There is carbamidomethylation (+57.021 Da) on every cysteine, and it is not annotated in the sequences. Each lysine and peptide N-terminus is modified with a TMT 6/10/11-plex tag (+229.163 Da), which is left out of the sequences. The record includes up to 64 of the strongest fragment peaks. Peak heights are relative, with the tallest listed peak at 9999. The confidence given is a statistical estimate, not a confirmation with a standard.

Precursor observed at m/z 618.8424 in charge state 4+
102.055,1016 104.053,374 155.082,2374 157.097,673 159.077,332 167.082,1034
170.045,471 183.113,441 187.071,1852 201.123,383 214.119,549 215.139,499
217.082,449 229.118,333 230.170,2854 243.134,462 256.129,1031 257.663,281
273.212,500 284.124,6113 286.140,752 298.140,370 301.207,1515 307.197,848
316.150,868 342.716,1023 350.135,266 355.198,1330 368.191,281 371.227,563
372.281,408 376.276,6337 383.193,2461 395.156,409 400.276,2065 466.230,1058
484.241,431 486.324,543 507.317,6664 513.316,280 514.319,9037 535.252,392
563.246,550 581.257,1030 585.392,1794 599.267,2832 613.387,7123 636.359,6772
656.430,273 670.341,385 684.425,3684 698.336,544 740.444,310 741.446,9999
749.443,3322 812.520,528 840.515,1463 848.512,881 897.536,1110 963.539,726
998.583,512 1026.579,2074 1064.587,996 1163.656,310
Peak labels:
  376.28 y1 +K
  507.32 y2 +M
  636.36 y3 +E
  749.44 y4 +I
  848.51 y5 +V
  963.54 y6 +D
  1064.59 y7 +T
  1163.66 y8 +V
  301.21 b1 +A
  400.28 b2 +V
  514.32 b3 +N
  613.39 b4 +V
  684.43 b5 +A
  741.45 b6 +G
  840.52 b7 +V
  897.54 b8 +G
  1026.58 b9 +E
  273.21 a1
  372.28 a2
  486.32 a3
  585.39 a4
  656.43 a5
  812.52 a7
  998.58 a9
  155.08 int(PG)
  157.10 int(GV)
  159.08 int(GE-28)
  183.11 int(VT-18)
  187.07 int(GE)
  201.12 int(VT)
  214.12 int(VN)
  215.14 int(IE-28)
  217.08 int(TD)
  229.12 int(EV)
  243.13 int(IE)
  284.12 int(GEP)
  286.14 int(VGE)
  298.14 int(VTD-18)
  316.15 int(VTD)
  383.19 int(VGEP)
  484.24 int(PGEVT)
  599.27 int(PGEVTD)
  102.06 immonium E
  104.05 immonium M
  230.17 tag ion
Suggested sequence: AVNVAGVGEPGEVTDVIEMK
Estimated confidence: firm
Modifications: only the fixed ones | Chemical formula: C102[13C]8H184N24[15N]2O35S | Calculated monoisotopic mass: 2471.3347 Da | Backbone bonds with an ion: 17 of 19 | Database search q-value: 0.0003 | Source protein: Titin (Ttn, A2ASS6)

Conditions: The sample was taken from Mus musculus. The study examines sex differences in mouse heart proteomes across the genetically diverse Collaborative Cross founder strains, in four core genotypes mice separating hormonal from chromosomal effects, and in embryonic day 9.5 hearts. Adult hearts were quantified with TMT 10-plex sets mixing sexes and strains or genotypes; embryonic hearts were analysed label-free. Sample conditions: material: heart; mixed conditions: sexes and strains or genotypes in one TMT set; fraction: 3. The protease used was trypsin. Spectra were acquired by HCD fragmentation; the instrument was Q Exactive HF.